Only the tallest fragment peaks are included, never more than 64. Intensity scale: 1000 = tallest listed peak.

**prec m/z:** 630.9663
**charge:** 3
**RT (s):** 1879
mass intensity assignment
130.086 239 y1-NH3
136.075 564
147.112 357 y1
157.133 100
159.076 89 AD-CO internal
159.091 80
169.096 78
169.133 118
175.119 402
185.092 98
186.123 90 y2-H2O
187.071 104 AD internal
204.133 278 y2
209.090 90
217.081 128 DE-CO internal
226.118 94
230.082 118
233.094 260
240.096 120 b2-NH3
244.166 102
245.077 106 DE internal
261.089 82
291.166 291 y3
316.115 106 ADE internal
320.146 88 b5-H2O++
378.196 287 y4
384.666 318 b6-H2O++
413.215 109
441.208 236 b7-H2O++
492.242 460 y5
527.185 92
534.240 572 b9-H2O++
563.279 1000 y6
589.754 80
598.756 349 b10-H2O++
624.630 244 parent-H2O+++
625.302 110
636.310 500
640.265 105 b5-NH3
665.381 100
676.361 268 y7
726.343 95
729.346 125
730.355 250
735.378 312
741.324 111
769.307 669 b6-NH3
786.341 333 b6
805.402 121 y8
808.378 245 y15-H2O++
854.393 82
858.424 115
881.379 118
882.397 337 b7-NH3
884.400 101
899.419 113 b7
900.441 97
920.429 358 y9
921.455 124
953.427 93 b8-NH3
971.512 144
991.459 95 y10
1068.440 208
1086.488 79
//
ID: QQERDELADEIANSSGK isolated at M+1 - 0.90
Molecular formula: C75H124N24O33
Calculated monoisotopic mass: 1888.8763 Da
Explained intensity: 61%
Source protein: Myosin-9 (MYH9, P35579)
Protein's organism: Homo sapiens

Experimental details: The sample was prepared from Homo sapiens. Sample details: clinical group: rheumatoid arthritis; material: CD8+ T cells; treatment: tocilizumab; time: 4 months; method: LC-MS/MS Q Exactive. Fragmented by HCD.